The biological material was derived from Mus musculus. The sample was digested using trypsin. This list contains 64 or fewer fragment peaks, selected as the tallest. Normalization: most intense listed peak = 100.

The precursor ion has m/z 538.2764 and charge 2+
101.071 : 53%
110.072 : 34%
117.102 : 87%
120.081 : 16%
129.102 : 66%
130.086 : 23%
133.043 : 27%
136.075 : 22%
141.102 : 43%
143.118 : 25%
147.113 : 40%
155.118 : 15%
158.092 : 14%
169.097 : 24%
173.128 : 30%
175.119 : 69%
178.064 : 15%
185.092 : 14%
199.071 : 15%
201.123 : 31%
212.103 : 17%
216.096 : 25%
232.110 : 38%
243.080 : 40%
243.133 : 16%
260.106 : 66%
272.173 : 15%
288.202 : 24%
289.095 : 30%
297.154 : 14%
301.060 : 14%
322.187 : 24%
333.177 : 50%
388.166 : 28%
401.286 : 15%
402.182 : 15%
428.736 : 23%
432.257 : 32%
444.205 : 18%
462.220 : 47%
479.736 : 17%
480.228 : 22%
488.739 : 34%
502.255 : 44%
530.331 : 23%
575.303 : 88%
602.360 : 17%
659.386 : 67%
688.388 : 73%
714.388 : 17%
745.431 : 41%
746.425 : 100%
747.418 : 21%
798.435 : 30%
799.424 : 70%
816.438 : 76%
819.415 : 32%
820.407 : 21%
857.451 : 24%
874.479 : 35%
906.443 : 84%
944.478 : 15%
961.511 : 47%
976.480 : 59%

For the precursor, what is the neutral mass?
Neutral mass = 2 × (m/z − 1.00728) = 1074.538 Da.

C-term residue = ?
K, lysine.

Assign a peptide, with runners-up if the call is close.
#1 VC(+57.02)QILEGEK: 99%

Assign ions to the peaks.
101.071 imm Q
129.102 y1-H2O
130.086 y1-NH3
133.043 imm C(cam)
147.113 y1
232.110 a2
260.106 b2
333.177 y3
388.166 b3
402.182 internal C(+57.02)QI
444.205 y4-H2O
462.220 y4
479.736 y8-H2O²⁺
480.228 y8-NH3²⁺
488.739 y8²⁺
575.303 y5
688.388 y6
798.435 y7-H2O
799.424 y7-NH3
816.438 y7
976.480 y8

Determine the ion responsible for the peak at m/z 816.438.
Ion y7 is the peak at m/z 816.438: the last 7 residues (QILEGEK), charge 1+.

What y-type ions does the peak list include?
y1, y3, y4, y5, y6, y7 and y8.

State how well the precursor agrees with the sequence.
From the calculated m/z, 538.2762, an error of +0.3 ppm follows.

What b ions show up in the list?
b2 and b3.